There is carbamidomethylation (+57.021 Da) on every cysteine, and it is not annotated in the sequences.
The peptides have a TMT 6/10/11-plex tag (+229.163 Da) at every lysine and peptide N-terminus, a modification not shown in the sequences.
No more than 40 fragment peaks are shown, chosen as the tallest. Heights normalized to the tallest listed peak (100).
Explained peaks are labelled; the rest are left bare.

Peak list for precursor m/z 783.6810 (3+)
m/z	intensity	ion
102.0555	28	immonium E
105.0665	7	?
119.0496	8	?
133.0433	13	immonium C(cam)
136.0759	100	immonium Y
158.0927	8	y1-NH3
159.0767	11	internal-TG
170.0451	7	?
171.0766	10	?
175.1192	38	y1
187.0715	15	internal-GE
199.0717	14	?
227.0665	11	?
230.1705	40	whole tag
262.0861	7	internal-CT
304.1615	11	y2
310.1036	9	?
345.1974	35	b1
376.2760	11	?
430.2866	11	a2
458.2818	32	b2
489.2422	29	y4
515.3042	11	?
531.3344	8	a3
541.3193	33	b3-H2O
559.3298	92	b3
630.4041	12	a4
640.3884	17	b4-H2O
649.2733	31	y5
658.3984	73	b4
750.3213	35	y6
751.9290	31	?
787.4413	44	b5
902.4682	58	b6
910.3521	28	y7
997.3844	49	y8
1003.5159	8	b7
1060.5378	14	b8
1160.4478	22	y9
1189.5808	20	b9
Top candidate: DLTVEDTGEYSCTCGQER - near certain
Modifications: only the fixed ones | Formula: C91[13C]4H150N25[15N]O39S2 | Monoisotopic mass: 2348.0099 Da | Precursor error: +4.8 ppm | Bond coverage: 16 of 17 | Source protein: Obscurin (Obscn, A2AAJ9) | Residues: 4806-4823 | Protein's organism: Mus musculus | Observed mass: 2348.021 Da | Order not fixed by the main ion series: G15-Q16

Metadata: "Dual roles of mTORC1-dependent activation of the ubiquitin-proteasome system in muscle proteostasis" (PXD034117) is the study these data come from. Species: Mus musculus. Experimental condition: material: skeletal muscle. Proteins were proteolysed with trypsin. Instrument | Q Exactive HF.